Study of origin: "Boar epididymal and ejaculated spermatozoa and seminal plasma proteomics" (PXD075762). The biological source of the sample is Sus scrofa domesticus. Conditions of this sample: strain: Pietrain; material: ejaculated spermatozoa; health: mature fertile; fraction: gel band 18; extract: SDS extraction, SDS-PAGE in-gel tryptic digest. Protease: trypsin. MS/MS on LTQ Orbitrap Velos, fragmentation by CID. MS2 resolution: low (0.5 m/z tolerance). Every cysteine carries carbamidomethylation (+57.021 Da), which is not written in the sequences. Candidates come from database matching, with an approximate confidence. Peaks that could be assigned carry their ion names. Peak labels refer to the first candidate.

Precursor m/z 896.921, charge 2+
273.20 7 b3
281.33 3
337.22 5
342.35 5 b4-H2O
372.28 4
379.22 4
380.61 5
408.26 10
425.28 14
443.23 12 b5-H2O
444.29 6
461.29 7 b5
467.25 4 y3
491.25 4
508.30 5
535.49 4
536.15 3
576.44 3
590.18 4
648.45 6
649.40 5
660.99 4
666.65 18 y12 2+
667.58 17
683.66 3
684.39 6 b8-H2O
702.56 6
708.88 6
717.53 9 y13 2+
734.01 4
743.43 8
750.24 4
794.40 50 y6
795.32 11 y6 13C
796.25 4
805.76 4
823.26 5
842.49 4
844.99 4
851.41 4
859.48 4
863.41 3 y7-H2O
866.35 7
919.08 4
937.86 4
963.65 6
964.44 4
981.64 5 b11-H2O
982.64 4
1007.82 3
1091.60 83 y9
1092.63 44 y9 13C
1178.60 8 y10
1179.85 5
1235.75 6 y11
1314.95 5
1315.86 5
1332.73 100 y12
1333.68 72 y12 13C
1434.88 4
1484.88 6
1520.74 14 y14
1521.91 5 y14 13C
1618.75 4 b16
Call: NSASTPGSPLSPTEYER, probability 0.99
Modified residues: none | Chemical formula: C75H117N21O30 | Theoretical neutral mass: 1791.8275 Da | Explained intensity: 68% | Bond coverage: 9 of 16 | Termini: one end was not made by the enzyme